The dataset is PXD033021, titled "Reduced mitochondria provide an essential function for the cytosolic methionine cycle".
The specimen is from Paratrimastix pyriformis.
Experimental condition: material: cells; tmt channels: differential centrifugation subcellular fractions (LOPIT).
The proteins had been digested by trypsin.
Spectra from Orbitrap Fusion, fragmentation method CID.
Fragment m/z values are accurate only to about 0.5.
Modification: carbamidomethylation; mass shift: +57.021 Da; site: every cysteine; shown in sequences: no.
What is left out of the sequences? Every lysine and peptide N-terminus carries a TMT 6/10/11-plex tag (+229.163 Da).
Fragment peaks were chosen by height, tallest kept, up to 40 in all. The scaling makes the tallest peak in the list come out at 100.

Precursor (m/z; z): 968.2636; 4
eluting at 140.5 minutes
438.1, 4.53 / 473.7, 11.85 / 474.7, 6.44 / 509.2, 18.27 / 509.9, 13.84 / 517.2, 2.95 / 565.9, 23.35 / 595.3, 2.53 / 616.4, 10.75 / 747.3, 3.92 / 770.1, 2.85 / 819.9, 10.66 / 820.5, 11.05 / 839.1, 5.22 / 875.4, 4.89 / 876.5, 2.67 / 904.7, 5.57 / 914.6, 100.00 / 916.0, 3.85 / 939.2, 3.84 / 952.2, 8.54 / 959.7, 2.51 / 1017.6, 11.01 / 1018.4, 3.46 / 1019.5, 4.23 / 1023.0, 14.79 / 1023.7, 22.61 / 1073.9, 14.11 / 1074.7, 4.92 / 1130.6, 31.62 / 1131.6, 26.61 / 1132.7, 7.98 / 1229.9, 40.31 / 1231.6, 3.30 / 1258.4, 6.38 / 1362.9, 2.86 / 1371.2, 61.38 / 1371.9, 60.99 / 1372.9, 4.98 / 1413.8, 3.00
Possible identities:
#1 GTEVMQAALPEGPLTTPAGAPIPRPPDGGCPAFVLR | good
Formula: C169[13C]4H278N45[15N]O50S2 | Theoretical neutral mass: 3869.0171 Da | Mass error: +2.1 ppm | Protein match: Ion-transporting P-type ATPase (PAPYR_4941, A0ABQ8UL26) | Protein positions: 363-398
Fragment matches: y14^2 = 770.1, y18^2 = 939.2, y20^2 = 1023.0, y21^2 = 1073.9, y24^3 = 819.9, y25^3 = 839.1, y27^2 = 1371.2, y27^3 = 914.6, y28^3 = 952.2, b3 = 517.2, b4 = 616.4, b5 = 747.3, b6 = 875.4, b7^2 = 473.7, b8 = 1017.6, b8^2 = 509.2, b9 = 1130.6, b9^2 = 565.9, b12 = 1413.8, b6 13C = 876.5, b8 13C = 1018.4, b9 13C = 1131.6